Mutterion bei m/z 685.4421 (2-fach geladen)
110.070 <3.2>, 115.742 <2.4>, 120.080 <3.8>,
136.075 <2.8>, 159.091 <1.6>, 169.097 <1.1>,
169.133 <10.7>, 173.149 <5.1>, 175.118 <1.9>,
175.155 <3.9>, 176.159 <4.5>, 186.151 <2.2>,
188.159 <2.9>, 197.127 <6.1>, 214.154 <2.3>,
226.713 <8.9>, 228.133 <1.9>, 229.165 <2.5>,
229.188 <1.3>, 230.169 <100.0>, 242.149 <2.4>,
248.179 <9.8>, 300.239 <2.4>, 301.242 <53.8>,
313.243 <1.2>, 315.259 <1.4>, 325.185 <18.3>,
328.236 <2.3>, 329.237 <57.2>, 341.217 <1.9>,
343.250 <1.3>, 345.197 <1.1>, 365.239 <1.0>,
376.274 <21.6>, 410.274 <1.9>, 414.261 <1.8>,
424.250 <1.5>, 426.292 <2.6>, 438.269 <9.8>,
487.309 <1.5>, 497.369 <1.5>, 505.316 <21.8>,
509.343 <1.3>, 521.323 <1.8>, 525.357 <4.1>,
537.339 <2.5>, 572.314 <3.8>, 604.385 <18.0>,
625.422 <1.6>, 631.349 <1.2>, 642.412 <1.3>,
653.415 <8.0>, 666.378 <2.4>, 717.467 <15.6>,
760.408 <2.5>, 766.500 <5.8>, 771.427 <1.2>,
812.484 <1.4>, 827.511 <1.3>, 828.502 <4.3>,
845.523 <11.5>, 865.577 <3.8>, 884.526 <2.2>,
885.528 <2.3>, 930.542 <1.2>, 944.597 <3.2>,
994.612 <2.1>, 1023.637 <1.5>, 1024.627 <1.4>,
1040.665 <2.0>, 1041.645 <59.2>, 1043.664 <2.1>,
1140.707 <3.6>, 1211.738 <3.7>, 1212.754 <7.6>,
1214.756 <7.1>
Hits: {"[TMT6plex]-VPVQLVEK[TMT6plex]": "99%"}
Molecular formula: C58[13C]8H114N12[15N]2O16
Calculated monoisotopic mass: 1368.8746 Da
Precursor mass error: -3.6 ppm
Share of listed intensity explained: 79%
Measured neutral mass: 1368.870 Da
Fragment annotation:
376.27: y1
505.32: y2
604.39: y3
717.47: y4
845.52: y5
944.60: y6
1041.65: y7
521.32: y7++
329.24: b1
426.29: b2
525.36: b3
653.42: b4
766.50: b5
994.61: b7
487.31: y2-H2O
827.51: y5-H2O
828.50: y5-NH3
414.26: y5-H2O++
1023.64: y7-H2O
1024.63: y7-NH3
301.24: a1
625.42: a4
169.13: internal PV-CO
197.13: internal PV
214.15: internal QL-CO
228.13: internal VQ
242.15: internal QL
325.19: internal PVQ
341.22: internal VQL
438.27: internal PVQL
537.34: internal PVQLV
666.38: internal PVQLVE
230.17: intact tag

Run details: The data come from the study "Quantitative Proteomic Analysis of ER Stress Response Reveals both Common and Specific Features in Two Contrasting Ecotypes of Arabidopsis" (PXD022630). Species of origin: Arabidopsis thaliana. Sample conditions: material: whole seedlings. Digested with trypsin. Setup: Q Exactive, HCD.